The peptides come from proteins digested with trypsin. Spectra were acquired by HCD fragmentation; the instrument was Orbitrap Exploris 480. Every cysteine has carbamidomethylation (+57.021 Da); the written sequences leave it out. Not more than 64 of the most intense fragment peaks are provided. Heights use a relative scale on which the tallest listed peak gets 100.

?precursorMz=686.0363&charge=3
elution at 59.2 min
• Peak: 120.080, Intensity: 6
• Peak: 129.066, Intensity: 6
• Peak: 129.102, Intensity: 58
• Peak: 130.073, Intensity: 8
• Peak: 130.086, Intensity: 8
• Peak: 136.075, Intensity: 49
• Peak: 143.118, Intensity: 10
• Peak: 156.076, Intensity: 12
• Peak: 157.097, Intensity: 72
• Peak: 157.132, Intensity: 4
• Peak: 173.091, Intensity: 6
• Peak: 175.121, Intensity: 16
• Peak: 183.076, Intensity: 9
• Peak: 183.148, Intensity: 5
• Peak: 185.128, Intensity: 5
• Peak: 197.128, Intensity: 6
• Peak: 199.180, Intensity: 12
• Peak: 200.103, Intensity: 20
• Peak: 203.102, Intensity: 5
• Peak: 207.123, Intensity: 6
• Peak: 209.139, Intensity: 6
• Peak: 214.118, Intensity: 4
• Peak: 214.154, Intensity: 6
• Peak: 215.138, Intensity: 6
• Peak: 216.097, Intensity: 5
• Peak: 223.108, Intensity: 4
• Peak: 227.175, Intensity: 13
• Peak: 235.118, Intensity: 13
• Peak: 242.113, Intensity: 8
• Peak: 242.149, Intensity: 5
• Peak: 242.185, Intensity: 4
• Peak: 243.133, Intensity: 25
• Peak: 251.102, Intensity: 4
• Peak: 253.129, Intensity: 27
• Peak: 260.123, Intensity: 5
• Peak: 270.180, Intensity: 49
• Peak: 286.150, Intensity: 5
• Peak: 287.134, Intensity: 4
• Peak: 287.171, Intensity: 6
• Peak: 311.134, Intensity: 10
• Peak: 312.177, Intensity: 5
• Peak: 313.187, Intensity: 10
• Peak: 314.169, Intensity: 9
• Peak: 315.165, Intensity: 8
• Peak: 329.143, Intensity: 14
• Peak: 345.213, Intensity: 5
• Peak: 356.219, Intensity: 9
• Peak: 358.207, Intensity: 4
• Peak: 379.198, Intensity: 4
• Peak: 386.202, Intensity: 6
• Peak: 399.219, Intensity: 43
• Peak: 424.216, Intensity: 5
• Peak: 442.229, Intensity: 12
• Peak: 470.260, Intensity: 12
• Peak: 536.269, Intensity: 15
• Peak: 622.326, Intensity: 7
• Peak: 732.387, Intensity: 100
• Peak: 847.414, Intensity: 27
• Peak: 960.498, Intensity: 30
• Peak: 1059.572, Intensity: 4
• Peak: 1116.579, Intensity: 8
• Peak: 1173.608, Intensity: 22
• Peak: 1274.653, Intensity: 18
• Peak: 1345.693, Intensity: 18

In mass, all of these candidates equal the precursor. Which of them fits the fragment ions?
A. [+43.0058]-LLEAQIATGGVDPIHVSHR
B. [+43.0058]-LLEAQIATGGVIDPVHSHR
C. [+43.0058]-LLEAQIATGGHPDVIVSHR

The answer is B.

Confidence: 90%
Fragment assignments: 175.121 y1; 312.177 y2; 536.269 y4; 732.387 y6; 847.414 y7; 424.216 y7(2+); 960.498 y8; 1059.572 y9; 1116.579 y10; 1173.608 y11; 1274.653 y12; 1345.693 y13; 157.097 b1; 270.180 b2; 399.219 b3; 470.260 b4; 260.123 y4-NH3(2+); 129.102 a1; 242.185 a2; 157.132 int(IA-CO); 173.091 int(AT); 185.128 int(IA); 197.128 int(PV); 200.103 int(AQ); 214.118 int(GGV); 214.154 int(QI-CO); 215.138 int(LE-CO); 216.097 int(TGG); 242.149 int(QI); 243.133 int(LE); 287.134 int(ATGG); 311.134 int(EAQ-H2O); 313.187 int(AQI); 314.169 int(LEA); 315.165 int(TGGV); 329.143 int(EAQ); 442.229 int(LEAQ)